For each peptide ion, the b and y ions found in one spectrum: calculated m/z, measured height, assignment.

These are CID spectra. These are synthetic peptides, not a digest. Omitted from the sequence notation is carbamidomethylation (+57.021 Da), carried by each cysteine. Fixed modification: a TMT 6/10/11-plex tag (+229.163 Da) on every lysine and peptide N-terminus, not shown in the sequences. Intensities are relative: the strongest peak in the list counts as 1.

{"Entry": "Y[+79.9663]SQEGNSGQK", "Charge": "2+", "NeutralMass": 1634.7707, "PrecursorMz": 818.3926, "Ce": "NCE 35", "ms2": [[376.276,0.81,"y1"],[381.719,0.01,"y5^2+"],[410.230,0.03,"y6^2+"],[473.200,0.40,"b1"],[504.334,0.16,"y2"],[560.232,0.23,"b2"],[561.356,0.90,"y3"],[582.296,0.07,"y9^2+"],[648.388,1.00,"y4"],[688.290,0.96,"b3"],[762.431,0.45,"y5"],[819.452,0.03,"y6"],[874.355,0.25,"b5"],[948.495,0.39,"y7"],[988.397,0.69,"b6"],[1075.429,0.10,"b7"],[1076.553,0.20,"y8"],[1132.451,0.14,"b8"],[1163.585,0.62,"y9"],[1260.510,0.62,"b9"]]}

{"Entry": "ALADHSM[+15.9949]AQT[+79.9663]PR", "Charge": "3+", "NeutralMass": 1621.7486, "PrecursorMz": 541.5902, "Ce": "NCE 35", "ms2": [[175.119,0.07,"y1"],[272.172,1.00,"y2"],[301.207,0.01,"b1"],[369.211,0.12,"b5^2+"],[400.162,0.02,"y6^2+"],[412.727,0.12,"b6^2+"],[414.291,0.02,"b2"],[443.678,0.04,"y7^2+"],[453.186,0.03,"y3"],[485.328,0.02,"b3"],[486.245,0.11,"b7^2+"],[512.208,0.09,"y8^2+"],[521.763,0.15,"b8^2+"],[581.244,0.01,"y4"],[585.792,0.11,"b9^2+"],[600.355,0.18,"b4"],[605.240,0.05,"y10^2+"],[652.281,0.06,"y5"],[676.299,0.05,"b10^2+"],[724.826,0.03,"b11^2+"],[737.414,0.07,"b5"],[799.317,0.03,"y6"],[824.446,0.02,"b6"],[886.349,0.04,"y7"]]}

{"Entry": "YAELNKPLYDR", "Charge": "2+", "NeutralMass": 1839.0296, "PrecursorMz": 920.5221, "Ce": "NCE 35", "ms2": [[290.146,0.01,"y2"],[393.234,0.25,"b1"],[453.209,0.04,"y3"],[464.271,0.21,"b2"],[566.293,0.03,"y4"],[567.827,0.03,"y7^2+"],[589.353,0.13,"b6^2+"],[593.313,0.50,"b3"],[624.369,0.11,"y8^2+"],[637.879,0.03,"b7^2+"],[663.346,0.50,"y5"],[688.890,0.03,"y9^2+"],[694.421,0.17,"b8^2+"],[706.397,0.18,"b4"],[724.409,0.08,"y10^2+"],[775.953,0.11,"b9^2+"],[820.440,0.23,"b5"],[833.466,1.00,"b10^2+"],[1020.604,0.20,"y6"],[1134.647,0.24,"y7"],[1177.698,0.47,"b6"],[1247.731,0.37,"y8"],[1274.751,0.04,"b7"],[1376.774,0.15,"y9"],[1387.835,0.07,"b8"],[1447.811,0.26,"y10"],[1550.898,0.05,"b9"],[1665.925,0.73,"b10"]]}

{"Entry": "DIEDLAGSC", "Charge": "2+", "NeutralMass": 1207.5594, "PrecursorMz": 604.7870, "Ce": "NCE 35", "ms2": [[179.048,0.19,"y1"],[266.081,0.15,"y2"],[323.102,0.47,"y3"],[345.197,0.02,"b1"],[394.139,0.29,"y4"],[458.281,0.06,"b2"],[507.223,0.08,"y5"],[587.324,0.51,"b3"],[622.250,0.09,"y6"],[702.351,0.06,"b4"],[815.435,0.40,"b5"],[864.377,0.04,"y8"],[886.472,1.00,"b6"],[943.493,0.28,"b7"],[1030.525,0.81,"b8"]]}

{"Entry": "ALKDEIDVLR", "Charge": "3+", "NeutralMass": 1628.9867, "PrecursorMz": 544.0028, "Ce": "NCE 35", "ms2": [[175.119,0.07,"y1"],[301.207,0.02,"b1"],[372.716,0.01,"y6^2+"],[386.278,0.03,"b3^2+"],[387.271,0.43,"y3"],[414.291,0.02,"b2"],[443.792,0.46,"b4^2+"],[502.298,0.01,"y4"],[508.313,0.18,"b5^2+"],[564.855,0.05,"b6^2+"],[608.859,0.02,"y8^2+"],[615.382,0.06,"y5"],[622.369,1.00,"b7^2+"],[665.401,0.04,"y9^2+"],[671.903,0.22,"b8^2+"],[728.445,0.19,"b9^2+"],[744.425,0.12,"y6"],[859.452,0.01,"y7"]]}

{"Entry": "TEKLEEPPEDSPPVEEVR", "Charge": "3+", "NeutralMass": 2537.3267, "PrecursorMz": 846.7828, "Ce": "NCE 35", "ms2": [[274.187,0.07,"y2"],[331.218,0.02,"b1"],[403.230,0.03,"y3"],[409.263,0.04,"b3^2+"],[413.227,0.03,"y7^2+"],[460.260,0.05,"b2"],[465.805,0.07,"b4^2+"],[530.326,0.48,"b5^2+"],[532.273,0.02,"y4"],[594.847,0.90,"b6^2+"],[627.304,0.05,"y11^2+"],[643.374,0.30,"b7^2+"],[675.830,0.41,"y12^2+"],[691.900,0.03,"b8^2+"],[728.394,0.07,"y6"],[740.352,0.01,"y13^2+"],[756.422,0.11,"b9^2+"],[804.873,0.08,"y14^2+"],[813.935,1.00,"b10^2+"],[825.446,0.21,"y7"],[857.451,0.05,"b11^2+"],[905.977,0.03,"b12^2+"],[912.479,0.50,"y8"],[930.602,0.03,"b4"],[954.504,0.01,"b13^2+"],[1004.038,0.03,"b14^2+"],[1027.505,0.07,"y9"],[1040.044,0.02,"y16^2+"],[1059.645,0.10,"b5"],[1068.559,0.06,"b15^2+"],[1104.565,0.02,"y17^2+"],[1133.081,0.19,"b16^2+"],[1156.548,0.01,"y10"],[1182.615,0.10,"b17^2+"],[1188.688,0.38,"b6"],[1253.601,0.11,"y11"],[1350.654,0.32,"y12"],[1479.696,0.03,"y13"],[1608.739,0.01,"y14"],[1626.863,0.02,"b10"],[1713.895,0.02,"b11"]]}

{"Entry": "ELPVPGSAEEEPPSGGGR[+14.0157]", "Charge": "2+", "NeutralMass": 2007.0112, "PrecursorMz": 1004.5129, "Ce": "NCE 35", "ms2": [[359.213,0.24,"b1"],[360.199,0.02,"y4"],[447.231,0.03,"y5"],[472.297,0.38,"b2"],[544.284,0.02,"y6"],[569.350,0.19,"b3"],[593.770,0.03,"y12^2+"],[641.337,0.80,"y7"],[668.418,0.61,"b4"],[670.807,0.08,"y14^2+"],[770.379,0.11,"y8"],[822.492,0.03,"b6"],[825.410,0.06,"y17^2+"],[899.422,0.10,"y9"],[909.524,0.04,"b7"],[980.561,0.04,"b8"],[1028.464,0.04,"y10"],[1099.501,0.05,"y11"],[1109.604,0.09,"b9"],[1186.533,0.04,"y12"],[1238.647,0.14,"b10"],[1243.555,0.05,"y13"],[1340.608,1.00,"y14"],[1367.689,0.60,"b11"],[1439.676,0.03,"y15"],[1464.742,0.01,"b12"],[1536.729,0.64,"y16"],[1648.827,0.01,"b14"],[1649.813,0.10,"y17"],[1819.891,0.01,"b17"]]}

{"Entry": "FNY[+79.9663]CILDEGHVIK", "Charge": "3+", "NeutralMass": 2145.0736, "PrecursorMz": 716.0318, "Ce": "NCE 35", "ms2": [[245.184,0.02,"y2^2+"],[294.718,0.01,"y3^2+"],[363.247,0.09,"y4^2+"],[376.276,0.56,"y1"],[377.239,0.15,"b1"],[391.758,0.05,"y5^2+"],[456.279,0.19,"y6^2+"],[489.360,1.00,"y2"],[491.282,0.08,"b2"],[513.793,0.08,"y7^2+"],[570.335,0.08,"y8^2+"],[588.428,0.54,"y3"],[626.877,0.07,"y9^2+"],[706.892,0.52,"y10^2+"],[725.487,0.09,"y4"],[734.311,0.07,"b3"],[779.834,0.67,"b10^2+"],[782.509,0.08,"y5"],[828.407,0.05,"y11^2+"],[829.368,0.51,"b11^2+"],[885.428,0.16,"y12^2+"],[894.342,0.10,"b4"],[911.551,0.06,"y6"],[1007.426,0.13,"b5"],[1026.578,0.06,"y7"],[1120.510,0.13,"b6"],[1139.662,0.03,"y8"],[1235.537,0.22,"b7"],[1364.579,0.08,"b8"],[1421.601,0.12,"b9"]]}

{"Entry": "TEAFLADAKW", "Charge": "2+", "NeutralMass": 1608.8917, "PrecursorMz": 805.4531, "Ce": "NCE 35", "ms2": [[331.218,0.06,"b1"],[460.260,0.23,"b2"],[531.298,0.22,"b3"],[562.355,0.12,"y2"],[633.392,1.00,"y3"],[678.366,0.32,"b4"],[703.408,0.81,"b9^2+"],[748.419,0.19,"y4"],[791.450,0.21,"b5"],[819.456,0.21,"y5"],[862.487,0.17,"b6"],[932.540,0.21,"y6"],[977.514,0.96,"b7"],[1048.551,0.09,"b8"],[1079.609,0.17,"y7"],[1150.646,0.18,"y8"],[1279.688,0.08,"y9"]]}

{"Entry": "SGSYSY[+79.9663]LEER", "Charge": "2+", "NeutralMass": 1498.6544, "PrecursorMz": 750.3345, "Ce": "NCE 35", "ms2": [[304.162,0.68,"y2"],[317.202,0.13,"b1"],[374.224,0.14,"b2"],[433.204,0.10,"y3"],[461.256,0.19,"b3"],[546.288,0.08,"y4"],[624.319,0.31,"b4"],[789.318,0.06,"y5"],[876.350,0.20,"y6"],[954.381,0.18,"b6"],[1039.413,0.27,"y7"],[1067.465,0.31,"b7"],[1126.445,0.14,"y8"],[1183.467,0.29,"y9"],[1196.507,1.00,"b8"],[1325.550,0.53,"b9"]]}

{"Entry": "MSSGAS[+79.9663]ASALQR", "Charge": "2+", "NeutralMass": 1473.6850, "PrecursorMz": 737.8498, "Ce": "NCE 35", "ms2": [[303.178,0.05,"y2"],[361.211,0.15,"b1"],[416.262,0.16,"y3"],[442.205,0.01,"y8^2+"],[448.243,0.12,"b2"],[470.716,0.05,"y9^2+"],[487.299,0.21,"y4"],[514.232,0.03,"y10^2+"],[535.275,0.13,"b3"],[557.748,0.07,"y11^2+"],[574.331,0.24,"y5"],[592.296,0.10,"b4"],[645.368,1.00,"y6"],[663.333,0.14,"b5"],[812.366,0.05,"y7"],[830.332,0.03,"b6"],[883.403,0.03,"y8"],[901.369,0.06,"b7"],[940.425,0.05,"y9"],[988.401,0.02,"b8"],[1027.457,0.05,"y10"],[1059.438,0.05,"b9"],[1114.489,0.09,"y11"],[1172.522,0.09,"b10"],[1300.581,0.16,"b11"]]}

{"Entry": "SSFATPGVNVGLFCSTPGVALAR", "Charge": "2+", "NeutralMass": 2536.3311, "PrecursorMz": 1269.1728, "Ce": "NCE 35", "ms2": [[404.234,0.06,"b2"],[529.346,0.01,"y5"],[551.303,0.16,"b3"],[586.367,0.01,"y6"],[622.340,0.31,"b4"],[683.420,0.19,"y7"],[723.387,0.58,"b5"],[724.390,0.11,"y14^2+"],[784.468,0.03,"y8"],[859.456,0.01,"y17^2+"],[871.500,0.08,"y9"],[877.462,0.09,"b7"],[907.983,0.02,"y18^2+"],[958.507,0.04,"y19^2+"],[976.530,0.16,"b8"],[1031.530,0.13,"y10"],[1090.573,0.12,"b9"],[1111.075,0.02,"y22^2+"],[1178.599,0.17,"y11"],[1189.641,0.17,"b10"],[1246.663,0.21,"b11"],[1291.683,0.07,"y12"],[1348.704,0.34,"y13"],[1359.747,0.09,"b12"],[1447.773,0.10,"y14"],[1506.815,0.08,"b13"],[1561.816,0.30,"y15"],[1660.884,0.04,"y16"],[1666.846,0.05,"b14"],[1717.905,0.09,"y17"],[1753.878,0.02,"b15"],[1814.958,1.00,"y18"],[1854.926,0.10,"b16"],[1916.006,0.10,"y19"],[1987.043,0.07,"y20"]]}